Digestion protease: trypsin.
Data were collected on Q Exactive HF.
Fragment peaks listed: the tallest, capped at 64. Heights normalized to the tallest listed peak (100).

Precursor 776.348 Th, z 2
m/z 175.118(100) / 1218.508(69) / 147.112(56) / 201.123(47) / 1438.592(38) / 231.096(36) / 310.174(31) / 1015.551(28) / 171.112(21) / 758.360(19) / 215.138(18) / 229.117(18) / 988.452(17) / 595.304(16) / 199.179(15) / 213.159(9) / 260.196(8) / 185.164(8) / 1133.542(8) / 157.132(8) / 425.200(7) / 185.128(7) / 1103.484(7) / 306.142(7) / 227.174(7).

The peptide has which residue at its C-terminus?
Lysine, symbol K.

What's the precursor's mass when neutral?
A neutral mass of 1550.681 Da follows from (m/z − 1.00728) × 2.

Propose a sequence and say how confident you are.
IGYDN[Deamidated]TEYGIDYK (confident)

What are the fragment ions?
1218.508 y10; 147.112 y1; 201.123 internal ID-CO; 1438.592 y12; 231.096 internal TE; 310.174 y2; 171.112 b2; 758.360 y6; 229.117 internal ID; 988.452 y8; 595.304 y5; 425.200 y3; 1103.484 y9

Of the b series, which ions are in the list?
b2.

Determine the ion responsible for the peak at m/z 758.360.
For m/z 758.360, the assignment is y6: the last 6 residues (YGIDYK), charge 1+.